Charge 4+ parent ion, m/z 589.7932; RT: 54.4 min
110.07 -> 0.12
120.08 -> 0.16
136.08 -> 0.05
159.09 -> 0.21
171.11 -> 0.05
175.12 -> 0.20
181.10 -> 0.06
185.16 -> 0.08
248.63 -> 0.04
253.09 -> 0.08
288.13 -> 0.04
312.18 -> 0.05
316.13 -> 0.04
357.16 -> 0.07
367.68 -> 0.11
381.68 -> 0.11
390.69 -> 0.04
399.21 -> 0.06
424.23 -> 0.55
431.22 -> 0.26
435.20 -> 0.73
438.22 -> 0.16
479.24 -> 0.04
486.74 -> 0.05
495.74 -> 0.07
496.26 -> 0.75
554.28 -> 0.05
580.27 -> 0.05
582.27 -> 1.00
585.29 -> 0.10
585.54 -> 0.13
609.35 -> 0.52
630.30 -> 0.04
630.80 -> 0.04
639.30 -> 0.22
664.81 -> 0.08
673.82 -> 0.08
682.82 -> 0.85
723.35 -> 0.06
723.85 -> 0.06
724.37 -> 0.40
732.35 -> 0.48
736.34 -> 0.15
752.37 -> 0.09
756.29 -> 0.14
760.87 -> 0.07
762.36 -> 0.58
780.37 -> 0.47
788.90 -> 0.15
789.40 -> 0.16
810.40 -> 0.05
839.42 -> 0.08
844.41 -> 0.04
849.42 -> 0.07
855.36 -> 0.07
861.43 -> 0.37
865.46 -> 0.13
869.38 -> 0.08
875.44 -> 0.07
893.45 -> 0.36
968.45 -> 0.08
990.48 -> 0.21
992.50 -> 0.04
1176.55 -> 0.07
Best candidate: RYDFPTLVSTWEHDLPSHR
Probability correct: 99%
Intensity explained: 85%
From protein: Interferon-inducible GTPase 5 (IRGC, Q6NXR0)
Taxon: Homo sapiens
Observed mass: 2355.144 Da
Peak identities:
y1 +R 175.12
y2 +H 312.18
y3 +S 399.21
y4 +P 496.26
y4²⁺ 248.63
y5 +L 609.35
y6 +D 724.37
y7 +H 861.43
y7²⁺ 431.22
y8 +E 990.48
y8²⁺ 495.74
y9 +W 1176.55
y10²⁺ +T 639.30
y11²⁺ +S 682.82
y12²⁺ +V 732.35
y13²⁺ +L 788.90
y14²⁺ +T 839.42
b3 +RYD 435.20
b4 +F 582.27
b6 +PT 780.37
b6²⁺ 390.69
b7 +L 893.45
y4-NH3 479.24
y7-NH3 844.41
y8-H2O²⁺ 486.74
y9-NH3²⁺ 580.27
y10-H2O²⁺ 630.30
y11-H2O²⁺ 673.82
y12-H2O²⁺ 723.35
b6-H2O 762.36
b6-H2O²⁺ 381.68
b7-H2O 875.44
b7-H2O²⁺ 438.22
a4 554.28
a6 752.37
a7 865.46
precursor-H2O⁴⁺ 585.29
precursor-NH3⁴⁺ 585.54
int HD 253.09
int TW 288.13
int WE 316.13
imm H 110.07
imm F 120.08
imm Y 136.08
imm W 159.09
y10-H2O²⁺+i 630.80
y12-H2O²⁺+i 723.85
y13²⁺+i 789.40

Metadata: The sample was obtained from Homo sapiens. Ions fragmented via HCD.